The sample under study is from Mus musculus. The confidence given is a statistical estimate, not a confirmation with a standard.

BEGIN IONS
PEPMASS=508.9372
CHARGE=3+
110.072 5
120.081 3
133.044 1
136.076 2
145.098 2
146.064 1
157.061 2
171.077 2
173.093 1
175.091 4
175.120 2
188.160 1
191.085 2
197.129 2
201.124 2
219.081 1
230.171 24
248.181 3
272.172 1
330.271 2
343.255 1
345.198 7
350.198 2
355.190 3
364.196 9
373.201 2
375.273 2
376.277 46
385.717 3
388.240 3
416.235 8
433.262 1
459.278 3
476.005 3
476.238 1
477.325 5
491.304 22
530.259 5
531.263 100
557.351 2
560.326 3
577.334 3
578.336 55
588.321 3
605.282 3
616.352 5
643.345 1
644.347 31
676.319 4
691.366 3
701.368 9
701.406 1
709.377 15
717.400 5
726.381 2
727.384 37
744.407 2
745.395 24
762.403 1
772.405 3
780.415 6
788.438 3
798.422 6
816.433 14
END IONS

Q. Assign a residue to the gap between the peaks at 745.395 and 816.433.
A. The interval measures 71.038 and matches alanine (A), residue mass 71.037.

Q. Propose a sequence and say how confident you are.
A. {"[TMT6plex]-DAN[Deamidated]LTAMSDK[TMT6plex]": "99%"}

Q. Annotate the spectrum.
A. 376.28 [y1+], 491.30 [y2+], 578.34 [y3+], 709.38 [y4+], 355.19 [y4++], 780.42 [y5+], 345.20 [b1+], 416.24 [b2+], 531.26 [b3+], 644.35 [b4+], 745.40 [b5+], 816.43 [b6+], 560.33 [y3-H2O+], 691.37 [y4-H2O+], 762.40 [y5-H2O+], 727.38 [b5-H2O+], 798.42 [b6-H2O+], 388.24 [a2+], 616.35 [a4+], 717.40 [a5+], 788.44 [a6+], 145.10 [int(TA-CO)], 173.09 [int(TA)], 191.09 [int(MS-CO)], 219.08 [int(MS)], 230.17 [tag ion]